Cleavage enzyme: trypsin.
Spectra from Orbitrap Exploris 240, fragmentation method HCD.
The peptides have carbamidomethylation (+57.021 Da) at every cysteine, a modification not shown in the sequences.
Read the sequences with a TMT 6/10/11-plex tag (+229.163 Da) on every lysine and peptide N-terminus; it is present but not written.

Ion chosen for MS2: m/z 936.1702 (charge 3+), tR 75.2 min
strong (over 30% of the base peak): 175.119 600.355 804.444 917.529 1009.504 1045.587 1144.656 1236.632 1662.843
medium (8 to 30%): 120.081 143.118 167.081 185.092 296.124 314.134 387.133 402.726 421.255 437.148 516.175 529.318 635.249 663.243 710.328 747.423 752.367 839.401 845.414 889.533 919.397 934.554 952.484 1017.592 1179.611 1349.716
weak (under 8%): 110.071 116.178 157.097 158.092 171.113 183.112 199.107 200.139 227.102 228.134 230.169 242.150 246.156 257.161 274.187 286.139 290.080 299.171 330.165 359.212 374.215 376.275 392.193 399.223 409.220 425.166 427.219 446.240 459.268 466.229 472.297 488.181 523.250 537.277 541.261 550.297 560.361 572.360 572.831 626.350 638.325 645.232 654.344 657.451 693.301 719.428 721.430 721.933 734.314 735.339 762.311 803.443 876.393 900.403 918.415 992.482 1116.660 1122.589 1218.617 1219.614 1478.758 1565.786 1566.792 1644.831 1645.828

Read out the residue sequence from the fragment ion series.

Precursor (3+) at m/z 936.1702: neutral mass 2805.489 Da.

From the C-terminus, the y series, with water plus one proton (19.018) as its origin:
y1 175.119: +156.101 = R
y2 246.156: +71.037 = A
y3 409.220: +163.064 = Y
y4 537.277: +128.057 = Q
y5 638.325: +101.048 = T
y6 752.367: +114.042 = N
y7 839.401: +87.034 = S
y8 952.484: +113.083 = L/I
y9 1009.504: +57.020 = G
y10 1122.589: +113.085 = L/I
y11 1179.611: +57.022 = G
y12 1236.632: +57.021 = G
y13 1349.716: +113.084 = L/I
y14 1478.758: +129.042 = E
y15 1565.786: +87.028 = S
y16 1662.843: +97.057 = P
Intact peptide (MH+) less the final y ion: 1143.65 = an unassigned stretch

b series, read from the N-terminus, starting from a proton (1.007):
b1 359.212: +358.205 = E with the terminal +229.16
b2 472.297: +113.085 = L/I
b3 529.318: +57.021 = G
b4 600.355: +71.037 = A
b5 747.423: +147.068 = F
b6 804.444: +57.021 = G
b7 917.529: +113.085 = L/I
b8 1045.587: +128.058 = Q
b9 1144.656: +99.069 = V

The match is ELGAFGLQVPSELGGLGLSNTQYAR (calculated mass 2805.486 Da). These steps cannot tell L from I.

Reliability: secure
Identified fragments: 120.081 = immonium F, 143.118 = LG-CO internal, 157.097 = PS-CO internal, 158.092 = y1-NH3, 167.081 = PS-H2O internal, 171.113 = LG internal, 175.119 = y1, 185.092 = PS internal, 200.139 = QV-CO internal, 228.134 = QV internal, 230.169 = cleaved tag, 242.150 = LQ internal, 246.156 = y2, 296.124 = PSE-H2O internal, 299.171 = GLQ internal, 314.134 = PSE internal, 330.165 = SEL internal, 359.212 = b1, 392.193 = y3-NH3, 409.220 = y3, 427.219 = PSEL internal, 446.240 = FGLQ internal, 472.297 = b2, 529.318 = b3, 537.277 = y4, 541.261 = PSELGG internal, 572.360 = a4, 600.355 = b4, 638.325 = y5, 719.428 = a5, 735.339 = y6-NH3, 747.423 = b5, 752.367 = y6, 804.444 = b6, 839.401 = y7, 889.533 = a7, 917.529 = b7, 952.484 = y8, 992.482 = y9-NH3, 1009.504 = y9, 1017.592 = a8, 1045.587 = b8, 1116.660 = a9, 1122.589 = y10, 1144.656 = b9, 1179.611 = y11, 1218.617 = y12-H2O, 1219.614 = y12-NH3, 1236.632 = y12, 1349.716 = y13, 1478.758 = y14, 1565.786 = y15, 1566.792 = y15 iso1, 1644.831 = y16-H2O, 1645.828 = y16-NH3, 1662.843 = y16